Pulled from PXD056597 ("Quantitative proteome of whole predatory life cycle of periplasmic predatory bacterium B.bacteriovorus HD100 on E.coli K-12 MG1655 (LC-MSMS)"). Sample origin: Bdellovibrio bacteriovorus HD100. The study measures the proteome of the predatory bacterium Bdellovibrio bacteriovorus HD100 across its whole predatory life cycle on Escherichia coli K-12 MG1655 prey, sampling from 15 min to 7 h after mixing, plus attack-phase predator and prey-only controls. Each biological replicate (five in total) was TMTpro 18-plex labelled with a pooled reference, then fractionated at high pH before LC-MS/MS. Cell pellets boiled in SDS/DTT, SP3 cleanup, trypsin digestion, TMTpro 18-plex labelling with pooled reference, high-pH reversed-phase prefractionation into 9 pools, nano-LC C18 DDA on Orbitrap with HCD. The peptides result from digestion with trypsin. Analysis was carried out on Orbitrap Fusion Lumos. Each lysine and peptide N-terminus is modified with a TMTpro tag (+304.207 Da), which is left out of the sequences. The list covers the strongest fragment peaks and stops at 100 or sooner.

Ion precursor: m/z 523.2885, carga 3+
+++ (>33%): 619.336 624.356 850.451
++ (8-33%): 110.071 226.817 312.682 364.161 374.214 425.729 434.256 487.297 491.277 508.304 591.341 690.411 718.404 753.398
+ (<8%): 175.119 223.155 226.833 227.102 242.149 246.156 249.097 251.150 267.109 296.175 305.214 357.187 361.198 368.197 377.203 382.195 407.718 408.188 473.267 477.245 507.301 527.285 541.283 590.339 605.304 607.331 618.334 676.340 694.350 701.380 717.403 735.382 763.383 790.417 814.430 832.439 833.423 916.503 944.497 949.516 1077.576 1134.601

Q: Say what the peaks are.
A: y1 (175.119) | y2 (246.156) | y3 (374.214) | y4 (487.297) | y5 (624.356) | y5²⁺ (312.682) | y6 (753.398) | y6²⁺ (377.203) | y7 (850.451) | y7²⁺ (425.729) | y8 (949.516) | y9 (1077.576) | y10 (1134.601) | b1 (434.256) | b2 (491.277) | b3 (619.336) | b4 (718.404) | b6 (944.497) | b7²⁺ (541.283) | y3-NH3 (357.187) | y5-NH3 (607.331) | y6-H2O (735.382) | y6-H2O²⁺ (368.197) | y7-H2O (832.439) | y7-NH3 (833.423) | b2-H2O (473.267) | b4-NH3 (701.380) | a3 (591.341) | a4 (690.411) | a6 (916.503) | int HI-CO (223.155) | int PE (227.102) | int IQ (242.149) | int EH-H2O (249.097) | int HI (251.150) | int EH (267.109) | int PEH (364.161) | int PEHI (477.245) | int PEHIQ (605.304) | int PEHIQA (676.340) | imm. H (110.071) | cleaved tag (305.214)

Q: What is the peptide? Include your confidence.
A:
  EGQVPEHIQAR (confidence 99%)

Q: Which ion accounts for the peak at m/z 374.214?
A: mz=374.214; ion=y3; description=the last 3 residues (QAR), charge 1+

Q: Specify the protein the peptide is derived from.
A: Uncharacterized protein (Bd0560, Q6MQB6), residues 360 to 370.

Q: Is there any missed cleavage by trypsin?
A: No missed sites.

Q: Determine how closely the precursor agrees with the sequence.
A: Compared with the calculated m/z (523.2886), the error amounts to -0.1 ppm.